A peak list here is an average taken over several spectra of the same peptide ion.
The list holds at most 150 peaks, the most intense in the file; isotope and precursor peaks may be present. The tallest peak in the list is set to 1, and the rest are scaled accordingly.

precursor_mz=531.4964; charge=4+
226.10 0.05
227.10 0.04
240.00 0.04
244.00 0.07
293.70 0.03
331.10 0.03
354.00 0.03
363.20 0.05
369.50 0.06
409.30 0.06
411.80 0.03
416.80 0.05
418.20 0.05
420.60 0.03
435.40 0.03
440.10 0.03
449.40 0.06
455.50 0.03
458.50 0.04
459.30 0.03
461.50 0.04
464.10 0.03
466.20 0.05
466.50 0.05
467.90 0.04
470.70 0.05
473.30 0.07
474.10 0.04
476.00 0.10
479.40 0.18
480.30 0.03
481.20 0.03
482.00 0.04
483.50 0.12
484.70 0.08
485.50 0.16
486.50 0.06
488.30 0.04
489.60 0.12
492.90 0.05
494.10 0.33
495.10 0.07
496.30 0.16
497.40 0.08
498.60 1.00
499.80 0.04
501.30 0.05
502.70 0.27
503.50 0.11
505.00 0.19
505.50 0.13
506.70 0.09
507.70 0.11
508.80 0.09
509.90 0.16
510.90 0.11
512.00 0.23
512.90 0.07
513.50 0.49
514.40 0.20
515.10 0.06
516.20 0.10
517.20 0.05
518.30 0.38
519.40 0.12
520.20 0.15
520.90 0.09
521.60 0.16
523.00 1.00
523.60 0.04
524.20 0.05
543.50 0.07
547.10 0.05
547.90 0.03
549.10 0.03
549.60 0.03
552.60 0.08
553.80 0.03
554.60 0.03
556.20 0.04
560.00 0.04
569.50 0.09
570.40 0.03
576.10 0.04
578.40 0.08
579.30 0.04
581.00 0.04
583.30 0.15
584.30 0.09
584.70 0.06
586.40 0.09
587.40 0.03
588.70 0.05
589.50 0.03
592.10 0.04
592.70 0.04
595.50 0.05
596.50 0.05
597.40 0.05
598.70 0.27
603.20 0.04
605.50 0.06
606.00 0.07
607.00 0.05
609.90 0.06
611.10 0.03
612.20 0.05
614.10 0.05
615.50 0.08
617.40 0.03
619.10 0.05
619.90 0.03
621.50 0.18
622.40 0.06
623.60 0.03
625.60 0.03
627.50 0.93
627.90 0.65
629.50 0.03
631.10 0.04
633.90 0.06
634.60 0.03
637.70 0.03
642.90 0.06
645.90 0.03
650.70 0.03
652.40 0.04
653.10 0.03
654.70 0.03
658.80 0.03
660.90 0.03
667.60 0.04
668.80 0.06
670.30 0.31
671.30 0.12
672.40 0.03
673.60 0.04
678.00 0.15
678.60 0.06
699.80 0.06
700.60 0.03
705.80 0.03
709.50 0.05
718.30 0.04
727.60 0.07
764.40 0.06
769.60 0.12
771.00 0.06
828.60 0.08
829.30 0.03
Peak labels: 331.10 -> b(3), 496.30 -> y(4), 513.50 -> y(9)²⁺, 578.40 -> y(10)²⁺ or b(5)-H2O, 583.30 -> y(5), 627.50 -> y(16)³⁺, 670.30 -> y(6), 671.30 -> y(6) iso1, 678.00 -> b(11)²⁺
Proposed peptides:
1. DQSHKENEEEKVSSSSFR 99%
Modified residues: none
Elemental formula: C86H135N27O36
Residues the ladder does not order: D1-Q2, H4-E9, E10-K11, S15-R18

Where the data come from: Source species: Rattus norvegicus. Precursors were fragmented using CID. MS2 resolution: low (0.5 m/z tolerance).